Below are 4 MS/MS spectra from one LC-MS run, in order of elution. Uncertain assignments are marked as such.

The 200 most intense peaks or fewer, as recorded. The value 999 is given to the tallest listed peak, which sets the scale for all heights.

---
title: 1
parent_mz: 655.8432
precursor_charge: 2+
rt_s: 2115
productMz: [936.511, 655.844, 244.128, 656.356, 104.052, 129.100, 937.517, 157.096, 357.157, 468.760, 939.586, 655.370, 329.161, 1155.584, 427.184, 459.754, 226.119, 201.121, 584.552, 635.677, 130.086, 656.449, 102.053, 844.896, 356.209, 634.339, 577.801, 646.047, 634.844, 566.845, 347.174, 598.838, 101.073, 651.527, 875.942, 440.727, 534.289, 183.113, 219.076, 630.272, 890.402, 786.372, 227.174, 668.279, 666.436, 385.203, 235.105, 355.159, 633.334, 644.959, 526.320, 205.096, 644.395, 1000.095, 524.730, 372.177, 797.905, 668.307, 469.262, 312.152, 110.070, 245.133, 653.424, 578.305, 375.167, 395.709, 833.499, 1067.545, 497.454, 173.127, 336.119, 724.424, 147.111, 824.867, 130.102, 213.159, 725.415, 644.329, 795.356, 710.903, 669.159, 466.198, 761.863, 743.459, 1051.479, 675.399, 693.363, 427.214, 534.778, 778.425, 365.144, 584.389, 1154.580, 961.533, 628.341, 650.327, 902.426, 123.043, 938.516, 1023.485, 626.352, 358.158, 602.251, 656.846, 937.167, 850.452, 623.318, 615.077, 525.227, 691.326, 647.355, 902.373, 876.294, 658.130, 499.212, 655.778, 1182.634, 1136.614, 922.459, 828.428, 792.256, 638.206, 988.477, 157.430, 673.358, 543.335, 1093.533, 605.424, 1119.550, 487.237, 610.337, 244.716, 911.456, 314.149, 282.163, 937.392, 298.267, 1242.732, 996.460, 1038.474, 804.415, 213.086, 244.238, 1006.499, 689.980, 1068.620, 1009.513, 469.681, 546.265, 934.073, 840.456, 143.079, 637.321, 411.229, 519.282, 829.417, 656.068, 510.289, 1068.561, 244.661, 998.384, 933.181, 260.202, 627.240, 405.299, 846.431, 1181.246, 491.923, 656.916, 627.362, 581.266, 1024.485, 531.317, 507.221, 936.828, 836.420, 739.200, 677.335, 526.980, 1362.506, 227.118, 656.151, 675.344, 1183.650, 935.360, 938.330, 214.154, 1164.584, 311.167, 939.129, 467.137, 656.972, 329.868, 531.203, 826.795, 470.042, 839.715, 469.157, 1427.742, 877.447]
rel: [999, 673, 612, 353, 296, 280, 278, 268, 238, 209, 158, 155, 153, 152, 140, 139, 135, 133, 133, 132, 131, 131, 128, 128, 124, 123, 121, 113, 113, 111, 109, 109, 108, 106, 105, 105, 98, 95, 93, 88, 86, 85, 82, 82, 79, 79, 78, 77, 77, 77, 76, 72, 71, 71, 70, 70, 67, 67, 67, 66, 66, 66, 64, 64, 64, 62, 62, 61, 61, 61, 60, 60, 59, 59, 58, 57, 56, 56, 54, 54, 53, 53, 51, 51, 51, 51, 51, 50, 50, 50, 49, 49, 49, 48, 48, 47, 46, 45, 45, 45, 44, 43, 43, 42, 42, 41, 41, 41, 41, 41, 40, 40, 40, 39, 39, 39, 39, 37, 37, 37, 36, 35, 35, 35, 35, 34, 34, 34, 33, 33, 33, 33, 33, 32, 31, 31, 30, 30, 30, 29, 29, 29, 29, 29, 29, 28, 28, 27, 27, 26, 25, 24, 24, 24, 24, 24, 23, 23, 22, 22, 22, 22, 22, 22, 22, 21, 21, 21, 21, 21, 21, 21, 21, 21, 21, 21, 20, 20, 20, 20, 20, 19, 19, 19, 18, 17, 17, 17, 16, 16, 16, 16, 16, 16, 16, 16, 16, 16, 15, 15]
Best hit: [+43.0058]-ISMPDVDLHLK - 85%; else none of these - 15%
Labelled peaks: 104.052: immonium M; 110.070: immonium H; 129.100: a1; 130.086: y1-NH3; 130.102: a1 isotope; 147.111: y1; 157.096: b1; 213.086: PD internal; 226.119: b2-H2O; 244.128: b2; 312.152: PDV internal; 347.174: a3; 357.157: b3-H2O; 358.158: b3-H2O isotope; 375.167: b3; 411.229: y7-H2O²⁺; 459.754: y8-H2O²⁺; 468.760: y8²⁺; 469.262: y8²⁺ isotope; 577.801: y10²⁺; 578.305: y10²⁺ isotope; 668.307: b6-H2O; 724.424: y6; 936.511: y8; 1023.485: a9; 1024.485: a9 isotope; 1051.479: b9; 1067.545: y9; 1154.580: y10

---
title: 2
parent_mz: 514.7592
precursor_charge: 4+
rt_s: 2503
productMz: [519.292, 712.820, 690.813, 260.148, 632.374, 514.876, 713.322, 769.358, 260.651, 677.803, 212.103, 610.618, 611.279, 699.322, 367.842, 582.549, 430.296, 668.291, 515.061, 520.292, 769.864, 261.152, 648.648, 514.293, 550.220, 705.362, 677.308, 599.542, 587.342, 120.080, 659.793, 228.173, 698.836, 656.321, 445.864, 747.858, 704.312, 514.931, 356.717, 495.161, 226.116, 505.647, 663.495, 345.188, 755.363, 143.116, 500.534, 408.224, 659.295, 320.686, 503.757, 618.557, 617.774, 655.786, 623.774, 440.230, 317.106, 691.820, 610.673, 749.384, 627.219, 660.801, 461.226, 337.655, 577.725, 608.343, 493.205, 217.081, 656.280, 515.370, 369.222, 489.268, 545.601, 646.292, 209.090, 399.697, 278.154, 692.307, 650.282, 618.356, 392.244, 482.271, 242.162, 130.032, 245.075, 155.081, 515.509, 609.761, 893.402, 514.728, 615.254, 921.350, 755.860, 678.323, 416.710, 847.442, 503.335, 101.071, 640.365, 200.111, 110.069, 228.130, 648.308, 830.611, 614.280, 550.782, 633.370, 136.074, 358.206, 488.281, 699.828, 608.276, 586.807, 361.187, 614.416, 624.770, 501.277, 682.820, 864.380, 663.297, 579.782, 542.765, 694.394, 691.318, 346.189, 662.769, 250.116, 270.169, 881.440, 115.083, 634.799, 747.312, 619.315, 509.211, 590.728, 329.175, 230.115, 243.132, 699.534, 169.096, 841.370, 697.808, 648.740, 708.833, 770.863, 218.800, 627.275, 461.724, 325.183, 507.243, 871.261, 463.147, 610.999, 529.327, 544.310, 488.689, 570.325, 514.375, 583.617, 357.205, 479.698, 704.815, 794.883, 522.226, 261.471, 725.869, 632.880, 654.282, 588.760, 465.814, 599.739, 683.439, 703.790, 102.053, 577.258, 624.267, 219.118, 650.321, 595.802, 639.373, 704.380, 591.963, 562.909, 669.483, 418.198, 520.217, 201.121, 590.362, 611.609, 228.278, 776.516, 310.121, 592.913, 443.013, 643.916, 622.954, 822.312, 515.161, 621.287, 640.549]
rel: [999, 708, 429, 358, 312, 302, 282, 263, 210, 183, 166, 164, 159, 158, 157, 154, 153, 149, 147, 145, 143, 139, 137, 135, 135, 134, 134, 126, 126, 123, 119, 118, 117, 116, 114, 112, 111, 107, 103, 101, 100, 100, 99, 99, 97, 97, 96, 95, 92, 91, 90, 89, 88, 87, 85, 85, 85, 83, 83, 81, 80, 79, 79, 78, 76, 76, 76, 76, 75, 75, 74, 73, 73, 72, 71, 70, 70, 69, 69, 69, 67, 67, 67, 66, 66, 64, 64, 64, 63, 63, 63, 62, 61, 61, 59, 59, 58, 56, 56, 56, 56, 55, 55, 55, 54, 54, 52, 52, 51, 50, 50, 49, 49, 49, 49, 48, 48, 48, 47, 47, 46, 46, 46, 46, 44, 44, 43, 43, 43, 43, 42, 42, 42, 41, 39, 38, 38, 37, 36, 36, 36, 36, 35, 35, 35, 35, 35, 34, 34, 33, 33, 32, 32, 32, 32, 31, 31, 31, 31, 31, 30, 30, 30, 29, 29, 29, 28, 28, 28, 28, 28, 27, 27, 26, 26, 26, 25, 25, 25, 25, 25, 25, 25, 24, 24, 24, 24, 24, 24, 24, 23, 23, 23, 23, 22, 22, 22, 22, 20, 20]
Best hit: IIGLDQVAGMSETALPGAFK plus a potassium ion in place of a proton (+37.956 Da), site not determined - 40%; else none of these - 60%
Labelled peaks: 101.071: immonium Q; 120.080: immonium F; 260.148: y5²⁺; 260.651: y5²⁺ isotope; 261.152: y5²⁺ 2nd isotope; 519.292: y5; 520.292: y5 isotope; 623.774: y12²⁺; 632.374: y6; 640.365: b6; 659.295: y13²⁺; 659.793: y13²⁺ isotope; 708.833: y14²⁺

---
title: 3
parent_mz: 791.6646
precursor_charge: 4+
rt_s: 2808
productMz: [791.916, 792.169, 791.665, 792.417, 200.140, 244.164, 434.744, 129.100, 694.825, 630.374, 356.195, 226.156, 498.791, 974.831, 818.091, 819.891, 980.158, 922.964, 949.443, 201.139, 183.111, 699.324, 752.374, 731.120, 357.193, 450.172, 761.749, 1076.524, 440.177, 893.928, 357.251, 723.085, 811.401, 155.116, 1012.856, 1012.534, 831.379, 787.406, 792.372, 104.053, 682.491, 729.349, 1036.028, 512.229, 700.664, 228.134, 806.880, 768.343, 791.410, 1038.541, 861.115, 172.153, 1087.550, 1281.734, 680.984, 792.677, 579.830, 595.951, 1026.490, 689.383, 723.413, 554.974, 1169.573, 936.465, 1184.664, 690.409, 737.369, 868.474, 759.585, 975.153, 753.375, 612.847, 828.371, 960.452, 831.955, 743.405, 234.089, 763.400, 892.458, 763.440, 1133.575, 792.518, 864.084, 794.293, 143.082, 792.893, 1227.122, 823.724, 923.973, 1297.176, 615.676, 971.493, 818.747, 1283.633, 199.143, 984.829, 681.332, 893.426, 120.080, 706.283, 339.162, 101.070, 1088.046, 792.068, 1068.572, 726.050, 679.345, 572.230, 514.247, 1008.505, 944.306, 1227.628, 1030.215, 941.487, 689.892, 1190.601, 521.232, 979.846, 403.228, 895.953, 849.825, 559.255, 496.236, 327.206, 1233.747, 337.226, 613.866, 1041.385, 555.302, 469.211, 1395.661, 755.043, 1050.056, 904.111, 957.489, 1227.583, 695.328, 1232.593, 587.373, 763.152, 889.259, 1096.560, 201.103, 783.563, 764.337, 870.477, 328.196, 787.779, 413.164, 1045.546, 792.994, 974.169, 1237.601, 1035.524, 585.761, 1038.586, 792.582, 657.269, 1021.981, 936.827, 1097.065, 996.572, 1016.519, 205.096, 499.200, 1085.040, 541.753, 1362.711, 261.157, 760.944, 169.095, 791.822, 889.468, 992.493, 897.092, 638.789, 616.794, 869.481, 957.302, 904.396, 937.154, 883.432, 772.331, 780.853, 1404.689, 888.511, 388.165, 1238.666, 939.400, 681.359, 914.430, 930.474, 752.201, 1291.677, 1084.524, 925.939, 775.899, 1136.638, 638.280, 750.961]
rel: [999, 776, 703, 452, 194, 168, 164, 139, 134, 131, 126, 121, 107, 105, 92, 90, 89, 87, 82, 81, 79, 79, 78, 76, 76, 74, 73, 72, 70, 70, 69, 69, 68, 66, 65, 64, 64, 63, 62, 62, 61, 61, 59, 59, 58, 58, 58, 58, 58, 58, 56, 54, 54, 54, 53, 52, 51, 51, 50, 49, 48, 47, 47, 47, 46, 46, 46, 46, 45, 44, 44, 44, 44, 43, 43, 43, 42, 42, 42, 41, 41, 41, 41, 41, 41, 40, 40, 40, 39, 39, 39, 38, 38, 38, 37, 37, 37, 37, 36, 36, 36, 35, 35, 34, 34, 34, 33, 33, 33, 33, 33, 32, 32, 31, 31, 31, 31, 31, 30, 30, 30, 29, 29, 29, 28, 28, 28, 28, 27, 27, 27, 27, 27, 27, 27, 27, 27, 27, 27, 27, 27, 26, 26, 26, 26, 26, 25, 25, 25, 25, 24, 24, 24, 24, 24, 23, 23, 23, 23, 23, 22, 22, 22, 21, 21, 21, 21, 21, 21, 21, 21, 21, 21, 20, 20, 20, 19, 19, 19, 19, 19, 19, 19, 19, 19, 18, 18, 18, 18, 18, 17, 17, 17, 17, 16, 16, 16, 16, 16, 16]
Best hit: NLQLDYVDLYLIHFPVSVKPGEEVIPK + a calcium ion in place of two protons (+37.947 Da) (site open) - 40%; else none of these - 60%
Labelled peaks: 101.070: immonium Q; 120.080: immonium F; 129.100: y1-H2O; 200.140: a2; 226.156: y2-H2O; 228.134: b2; 244.164: y2; 328.196: a3; 339.162: b3-NH3; 356.195: b3; 357.251: y3; 413.164: PGEE internal; 434.744: y8²⁺; 498.791: y9²⁺; 554.974: y15³⁺; 630.374: y17³⁺; 763.152: y26⁴⁺; 763.400: y26⁴⁺ isotope; 763.440: y14²⁺; 787.406: precursor-NH3⁴⁺; 791.665: precursor⁴⁺; 791.916: precursor⁴⁺ isotope; 792.169: precursor⁴⁺ 2nd isotope; 792.417: precursor⁴⁺ 3rd isotope; 819.891: b13²⁺; 831.955: y15²⁺; 868.474: y8; 869.481: y8 isotope; 888.511: y16²⁺; 893.426: b14²⁺; 893.928: b14²⁺ isotope; 936.465: b24³⁺; 936.827: y24³⁺; 937.154: y24³⁺ isotope; 974.169: b25³⁺; 996.572: y9; 1026.490: b17-NH3²⁺; 1084.524: b18²⁺; 1281.734: y12; 1395.661: b24-NH3²⁺

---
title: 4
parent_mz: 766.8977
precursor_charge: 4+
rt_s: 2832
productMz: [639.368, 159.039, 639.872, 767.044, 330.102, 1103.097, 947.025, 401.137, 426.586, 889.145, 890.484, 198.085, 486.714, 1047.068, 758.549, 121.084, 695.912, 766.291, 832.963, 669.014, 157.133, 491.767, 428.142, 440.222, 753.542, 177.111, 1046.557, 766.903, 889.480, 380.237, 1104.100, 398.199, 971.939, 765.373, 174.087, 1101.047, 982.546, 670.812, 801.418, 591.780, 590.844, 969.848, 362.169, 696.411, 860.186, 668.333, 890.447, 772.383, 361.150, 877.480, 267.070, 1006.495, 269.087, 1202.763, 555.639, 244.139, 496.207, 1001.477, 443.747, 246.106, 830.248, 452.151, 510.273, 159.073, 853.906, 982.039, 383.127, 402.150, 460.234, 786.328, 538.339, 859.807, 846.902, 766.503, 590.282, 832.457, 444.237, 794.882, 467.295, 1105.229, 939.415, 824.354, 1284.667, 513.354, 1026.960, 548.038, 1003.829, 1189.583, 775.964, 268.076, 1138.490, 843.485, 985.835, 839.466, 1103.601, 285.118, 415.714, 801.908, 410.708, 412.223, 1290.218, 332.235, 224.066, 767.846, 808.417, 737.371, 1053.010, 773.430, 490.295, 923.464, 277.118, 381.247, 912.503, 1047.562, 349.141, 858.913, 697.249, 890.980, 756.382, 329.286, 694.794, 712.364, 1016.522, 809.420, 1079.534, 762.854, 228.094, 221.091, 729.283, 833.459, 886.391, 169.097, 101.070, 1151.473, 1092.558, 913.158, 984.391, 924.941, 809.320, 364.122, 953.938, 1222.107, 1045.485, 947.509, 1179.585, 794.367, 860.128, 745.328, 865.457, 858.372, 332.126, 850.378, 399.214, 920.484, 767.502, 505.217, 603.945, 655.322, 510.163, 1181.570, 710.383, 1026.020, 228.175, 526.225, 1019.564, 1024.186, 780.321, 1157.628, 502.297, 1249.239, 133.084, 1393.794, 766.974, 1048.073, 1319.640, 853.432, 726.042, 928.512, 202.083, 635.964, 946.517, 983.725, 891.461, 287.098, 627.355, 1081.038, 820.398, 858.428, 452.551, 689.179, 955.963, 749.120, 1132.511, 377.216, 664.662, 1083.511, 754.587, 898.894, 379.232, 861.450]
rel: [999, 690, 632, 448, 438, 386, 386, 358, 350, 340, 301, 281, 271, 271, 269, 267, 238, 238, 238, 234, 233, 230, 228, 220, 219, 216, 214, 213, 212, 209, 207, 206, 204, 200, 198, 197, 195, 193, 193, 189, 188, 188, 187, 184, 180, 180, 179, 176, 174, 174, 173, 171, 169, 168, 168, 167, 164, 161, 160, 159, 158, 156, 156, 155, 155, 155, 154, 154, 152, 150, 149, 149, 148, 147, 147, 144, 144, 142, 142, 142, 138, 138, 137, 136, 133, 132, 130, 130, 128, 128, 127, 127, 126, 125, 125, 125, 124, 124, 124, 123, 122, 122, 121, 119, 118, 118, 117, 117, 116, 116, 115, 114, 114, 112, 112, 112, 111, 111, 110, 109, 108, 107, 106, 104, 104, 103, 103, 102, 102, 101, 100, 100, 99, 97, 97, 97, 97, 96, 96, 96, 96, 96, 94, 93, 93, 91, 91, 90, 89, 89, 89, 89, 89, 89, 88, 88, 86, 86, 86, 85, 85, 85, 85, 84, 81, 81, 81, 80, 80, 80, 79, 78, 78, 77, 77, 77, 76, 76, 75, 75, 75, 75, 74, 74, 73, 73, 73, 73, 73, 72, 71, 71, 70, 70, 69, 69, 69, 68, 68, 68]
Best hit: [+43.0058]-DGNASGTTLLEALDC[+57.0215]ILPPTRPTDKPLR - 40%; else none of these - 60%
Labelled peaks: 159.039: b1; 246.106: SGT internal; 330.102: b3; 383.127: b4-H2O; 401.137: b4; 426.586: y11³⁺; 513.354: y4; 590.844: y10²⁺; 639.368: y11²⁺; 639.872: y11²⁺ isotope; 668.333: PTRPTD internal; 695.912: y12²⁺; 696.411: y12²⁺ isotope; 729.283: b8-H2O; 773.430: y20³⁺; 832.457: y14²⁺; 832.963: y14²⁺ isotope; 833.459: y14²⁺ 2nd isotope; 859.807: y23³⁺; 912.503: y25³⁺; 946.517: y16²⁺; 982.039: y17²⁺; 982.546: y17²⁺ isotope; 1046.557: y18²⁺; 1047.068: y18²⁺ isotope; 1047.562: y18²⁺ 2nd isotope; 1048.073: y18²⁺ 3rd isotope; 1103.097: y19²⁺; 1103.601: y19²⁺ isotope; 1104.100: y19²⁺ 2nd isotope

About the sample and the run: The biological material was derived from Homo sapiens. Conditions of this sample: strain: HepaRG; material: differentiated HepaRG cells; genotype: vector control. The protein sample was treated with trypsin for digestion. Run on 6550 iFunnel Q-TOF LC/MS.